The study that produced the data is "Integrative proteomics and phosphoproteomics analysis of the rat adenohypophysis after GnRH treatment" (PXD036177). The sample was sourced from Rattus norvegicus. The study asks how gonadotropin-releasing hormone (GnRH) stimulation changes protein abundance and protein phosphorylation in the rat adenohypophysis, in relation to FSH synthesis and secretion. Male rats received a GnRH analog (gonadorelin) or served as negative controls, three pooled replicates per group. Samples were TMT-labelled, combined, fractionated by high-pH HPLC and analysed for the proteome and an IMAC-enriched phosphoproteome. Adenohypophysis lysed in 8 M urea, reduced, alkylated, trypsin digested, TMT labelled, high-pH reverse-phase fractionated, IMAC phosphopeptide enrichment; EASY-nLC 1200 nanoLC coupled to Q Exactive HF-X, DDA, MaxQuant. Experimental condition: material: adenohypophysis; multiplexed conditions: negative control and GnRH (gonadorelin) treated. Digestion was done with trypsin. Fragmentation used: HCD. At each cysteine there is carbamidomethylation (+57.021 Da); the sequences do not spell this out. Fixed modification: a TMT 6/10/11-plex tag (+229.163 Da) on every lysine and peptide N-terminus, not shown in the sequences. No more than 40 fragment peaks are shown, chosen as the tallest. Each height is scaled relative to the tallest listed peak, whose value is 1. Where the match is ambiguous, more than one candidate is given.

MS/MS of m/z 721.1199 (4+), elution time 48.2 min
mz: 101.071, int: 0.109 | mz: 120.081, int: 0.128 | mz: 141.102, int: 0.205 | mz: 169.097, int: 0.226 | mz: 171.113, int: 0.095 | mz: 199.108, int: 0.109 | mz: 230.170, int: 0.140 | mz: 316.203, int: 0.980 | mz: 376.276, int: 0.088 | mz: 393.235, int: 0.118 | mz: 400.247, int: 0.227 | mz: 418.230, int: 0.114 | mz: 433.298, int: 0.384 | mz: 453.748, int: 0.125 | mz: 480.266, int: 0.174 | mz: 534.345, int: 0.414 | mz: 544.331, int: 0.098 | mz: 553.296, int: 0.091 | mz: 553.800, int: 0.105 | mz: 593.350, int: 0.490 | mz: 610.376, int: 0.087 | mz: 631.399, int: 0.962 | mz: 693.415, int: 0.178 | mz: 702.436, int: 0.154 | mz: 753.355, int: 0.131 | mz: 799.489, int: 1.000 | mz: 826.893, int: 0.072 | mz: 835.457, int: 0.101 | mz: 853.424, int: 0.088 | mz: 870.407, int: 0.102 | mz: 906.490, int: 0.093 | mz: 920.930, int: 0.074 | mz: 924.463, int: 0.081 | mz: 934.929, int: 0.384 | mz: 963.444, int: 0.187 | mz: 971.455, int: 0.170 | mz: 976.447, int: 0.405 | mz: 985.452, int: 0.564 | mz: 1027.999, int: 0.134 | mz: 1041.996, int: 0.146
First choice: YSIQNAQAAFCFSETIPAPTGK, carrying a sodium ion in place of a proton (+21.982 Da) at an undetermined site (probable, 90%)
Organism: Rattus norvegicus
Neutral mass: 2880.450 Da
Fragment ions: y1+ = 376.276, y2+ = 433.298, y3+ = 534.345, y4+ = 631.399, y4++ = 316.203, y5+ = 702.436, y6+ = 799.489, y6++ = 400.247, y13++ = 853.424, y15++ = 924.463, b1+ = 393.235, b2+ = 480.266, b3+ = 593.350, b5+ = 835.457, b6+ = 906.490, internal PA-CO = 141.102, internal PA = 169.097, internal PT-CO = 171.113, internal PT = 199.108, immonium Q = 101.071, immonium F = 120.081, cleaved tag = 230.170